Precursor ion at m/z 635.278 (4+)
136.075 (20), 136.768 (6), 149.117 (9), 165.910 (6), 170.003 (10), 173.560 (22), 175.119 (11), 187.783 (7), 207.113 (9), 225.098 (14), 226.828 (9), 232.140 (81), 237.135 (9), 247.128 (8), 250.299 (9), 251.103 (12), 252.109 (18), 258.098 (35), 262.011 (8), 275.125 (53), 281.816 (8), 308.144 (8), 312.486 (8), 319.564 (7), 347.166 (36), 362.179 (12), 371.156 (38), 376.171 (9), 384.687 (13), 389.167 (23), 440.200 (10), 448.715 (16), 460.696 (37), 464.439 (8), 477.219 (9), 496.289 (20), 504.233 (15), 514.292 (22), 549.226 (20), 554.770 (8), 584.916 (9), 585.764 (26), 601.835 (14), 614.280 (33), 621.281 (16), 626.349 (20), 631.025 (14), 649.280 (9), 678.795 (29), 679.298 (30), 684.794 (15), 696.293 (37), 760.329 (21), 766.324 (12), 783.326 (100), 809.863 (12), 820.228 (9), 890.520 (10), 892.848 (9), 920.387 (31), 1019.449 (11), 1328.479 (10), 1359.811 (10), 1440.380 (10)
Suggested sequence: HHNPQHQQYAN[Deamidated]YVHSFSDDGR - 0.99
Modifications: deamidation on N11
Elemental formula: C109H148N36O36
Calculated monoisotopic mass: 2537.0857 Da
Stretches of unproven order: P4-Q5, S17-D18
What each peak is:
175.119	y_1
232.140	y_2
347.166	y_3
549.226	y_5
696.293	y_6
783.326	y_7
920.387	y_8
460.696	y_8++
1019.449	y_9
649.280	y_11++
684.794	y_12++
766.324	y_13++
275.125	b_2
389.167	b_3
614.280	b_5
376.171	b_6++
440.200	b_7++
504.233	b_8++
585.764	b_9++
621.281	b_10++
678.795	b_11++
760.329	b_12++
809.863	b_13++
371.156	b_3-H2O
247.128	a_2
631.025	precursor-NH3++++
225.098	int HS
237.135	int VH
252.109	int HN
477.219	int HNPQ
136.075	immonium Y
679.298	b_11++ iso1

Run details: The digest was prepared with trypsin. The experiment used Orbitrap Fusion as its mass spectrometer.